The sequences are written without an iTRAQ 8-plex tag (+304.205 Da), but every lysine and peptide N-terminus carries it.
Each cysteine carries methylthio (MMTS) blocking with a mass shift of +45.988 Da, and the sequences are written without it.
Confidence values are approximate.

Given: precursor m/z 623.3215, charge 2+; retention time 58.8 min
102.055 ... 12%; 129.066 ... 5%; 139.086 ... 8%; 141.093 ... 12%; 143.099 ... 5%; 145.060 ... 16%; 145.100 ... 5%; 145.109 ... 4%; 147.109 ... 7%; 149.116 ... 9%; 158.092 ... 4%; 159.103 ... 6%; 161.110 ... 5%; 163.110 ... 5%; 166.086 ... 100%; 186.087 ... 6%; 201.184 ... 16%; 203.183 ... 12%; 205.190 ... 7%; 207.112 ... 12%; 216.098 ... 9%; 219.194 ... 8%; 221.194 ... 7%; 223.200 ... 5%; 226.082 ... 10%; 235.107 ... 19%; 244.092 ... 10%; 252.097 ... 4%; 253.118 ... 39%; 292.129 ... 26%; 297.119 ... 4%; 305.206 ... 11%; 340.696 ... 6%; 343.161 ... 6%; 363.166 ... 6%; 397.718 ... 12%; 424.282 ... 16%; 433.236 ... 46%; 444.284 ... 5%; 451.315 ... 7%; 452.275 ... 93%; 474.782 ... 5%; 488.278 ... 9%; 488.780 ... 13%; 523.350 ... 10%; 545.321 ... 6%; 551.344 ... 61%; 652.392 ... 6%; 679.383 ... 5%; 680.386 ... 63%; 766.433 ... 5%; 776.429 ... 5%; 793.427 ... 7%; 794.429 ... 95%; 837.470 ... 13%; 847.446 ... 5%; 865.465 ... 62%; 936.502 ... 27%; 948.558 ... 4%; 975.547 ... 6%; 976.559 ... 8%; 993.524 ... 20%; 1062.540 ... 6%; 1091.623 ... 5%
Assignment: FVENAAGSF
Confidence in the match: 99%
Could also be: none found
Mods: only the fixed ones; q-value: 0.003; Order not fixed by the main ion series: none
Fragment matches:
102.055 ... 12% = imm. E; 129.066 ... 5% = AG internal; 139.086 ... 8% = unassigned; 141.093 ... 12% = unassigned; 143.099 ... 5% = unassigned; 145.060 ... 16% = GS internal; 145.100 ... 5% = unassigned; 145.109 ... 4% = unassigned; 147.109 ... 7% = unassigned; 149.116 ... 9% = unassigned; 158.092 ... 4% = NA-28 internal; 159.103 ... 6% = unassigned; 161.110 ... 5% = unassigned; 163.110 ... 5% = unassigned; 166.086 ... 100% = y1; 186.087 ... 6% = NA internal; 201.184 ... 16% = unassigned; 203.183 ... 12% = unassigned; 205.190 ... 7% = unassigned; 207.112 ... 12% = unassigned; 216.098 ... 9% = AGS internal; 219.194 ... 8% = unassigned; 221.194 ... 7% = unassigned; 223.200 ... 5% = unassigned; 226.082 ... 10% = EN-18 internal; 235.107 ... 19% = y2-18; 244.092 ... 10% = EN internal; 252.097 ... 4% = unassigned; 253.118 ... 39% = y2; 292.129 ... 26% = y3-18; 297.119 ... 4% = unassigned; 305.206 ... 11% = unassigned; 340.696 ... 6% = unassigned; 343.161 ... 6% = VEN internal; 363.166 ... 6% = y4-18; 397.718 ... 12% = unassigned; 424.282 ... 16% = a1; 433.236 ... 46% = unassigned; 444.284 ... 5% = unassigned; 451.315 ... 7% = unassigned; 452.275 ... 93% = b1; 474.782 ... 5% = unassigned; 488.278 ... 9% = unassigned; 488.780 ... 13% = unassigned; 523.350 ... 10% = a2; 545.321 ... 6% = unassigned; 551.344 ... 61% = b2; 652.392 ... 6% = a3; 679.383 ... 5% = unassigned; 680.386 ... 63% = b3; 766.433 ... 5% = a4; 776.429 ... 5% = unassigned; 793.427 ... 7% = unassigned; 794.429 ... 95% = b4; 837.470 ... 13% = a5; 847.446 ... 5% = b5-18; 865.465 ... 62% = b5; 936.502 ... 27% = b6; 948.558 ... 4% = unassigned; 975.547 ... 6% = unassigned; 976.559 ... 8% = unassigned; 993.524 ... 20% = b7; 1062.540 ... 6% = b8-18; 1091.623 ... 5% = unassigned

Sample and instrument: Sample from Triticum aestivum. Flag leaf protein extracted in SDS buffer, chloroform/methanol precipitated, trypsin digested, reduced/alkylated (TCEP/MMTS), iTRAQ 8-plex labelled and pooled; high-pH C18 fractionation into 12 fractions; nanoLC C18 on Q Exactive HF, data-dependent MS/MS. Recorded for this sample: strain: near-isogenic line pair qDSI.4B.1-8; material: flag leaf; time: 7 days after anthesis; fraction: 8. Protease used: trypsin. Instrument used: Q Exactive HF.